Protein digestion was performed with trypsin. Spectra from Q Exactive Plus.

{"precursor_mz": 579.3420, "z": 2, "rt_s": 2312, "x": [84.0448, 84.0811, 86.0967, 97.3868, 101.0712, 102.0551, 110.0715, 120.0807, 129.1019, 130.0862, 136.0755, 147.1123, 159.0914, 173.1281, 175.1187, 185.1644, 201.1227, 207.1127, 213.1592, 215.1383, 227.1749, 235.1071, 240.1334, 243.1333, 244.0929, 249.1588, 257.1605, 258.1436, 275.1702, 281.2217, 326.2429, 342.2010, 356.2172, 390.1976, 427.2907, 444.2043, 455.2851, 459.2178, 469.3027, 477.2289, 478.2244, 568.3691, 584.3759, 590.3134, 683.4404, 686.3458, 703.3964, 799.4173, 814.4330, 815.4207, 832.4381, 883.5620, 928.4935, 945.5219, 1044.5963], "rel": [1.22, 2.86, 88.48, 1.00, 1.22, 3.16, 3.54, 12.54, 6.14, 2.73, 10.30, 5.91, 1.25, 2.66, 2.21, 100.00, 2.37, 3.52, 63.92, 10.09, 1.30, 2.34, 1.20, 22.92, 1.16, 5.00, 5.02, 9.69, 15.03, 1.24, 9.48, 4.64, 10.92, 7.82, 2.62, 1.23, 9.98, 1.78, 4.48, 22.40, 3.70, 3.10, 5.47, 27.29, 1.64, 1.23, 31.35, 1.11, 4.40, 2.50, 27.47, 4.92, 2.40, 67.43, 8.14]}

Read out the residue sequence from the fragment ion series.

The neutral mass of the precursor (m/z 579.3420, 2+) is 1156.669 Da.

The y ions, taken from the C-terminus, build up from water plus a proton (19.018):
y1 147.1123: +128.0945 = K
y2 275.1702: +128.0579 = Q
y3 390.1976: +115.0274 = D
y4 477.2289: +87.0313 = S
y5 590.3134: +113.0845 = L/I
y6 703.3964: +113.0830 = L/I
y7 832.4381: +129.0417 = E
y8 945.5219: +113.0838 = L/I
y9 1044.5963: +99.0744 = V
Delta (MH+ - last y): 113.08 = L/I

b ladder, starting at 1.007 for a proton, read from the N-terminus:
b2 213.1592: +212.1519 = a gap that fits L/I + V (order open)
b3 326.2429: +113.0837 = L/I
b4 455.2851: +129.0422 = E
b5 568.3691: +113.0840 = L/I

The sequence assigned to this spectrum is IVLEILSDQK, and its computed mass is 1156.670 Da. The ladders do not distinguish L from I.

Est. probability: 99%
Assigned peaks: 147.1123 is y1, 275.1702 is y2, 390.1976 is y3, 477.2289 is y4, 590.3134 is y5, 703.3964 is y6, 832.4381 is y7, 945.5219 is y8, 1044.5963 is y9, 213.1592 is b2, 326.2429 is b3, 455.2851 is b4, 568.3691 is b5, 129.1019 is y1-H2O, 130.0862 is y1-NH3, 257.1605 is y2-H2O, 258.1436 is y2-NH3, 459.2178 is y4-H2O, 814.4330 is y7-H2O, 928.4935 is y8-NH3, 185.1644 is a2, 427.2907 is a4, 173.1281 is internal LS-CO, 201.1227 is internal LS, 215.1383 is internal LE-CO, 227.1749 is internal IL, 243.1333 is internal LE, 244.0929 is internal DQ, 342.2010 is internal VLE, 356.2172 is internal LEI, 444.2043 is internal LSDQ, 469.3027 is internal LEIL, 84.0448 is Imm-E-H2O, 84.0811 is Imm-K-NH3, 86.0967 is Imm-L/I, 101.0712 is Imm-Q, 102.0551 is Imm-E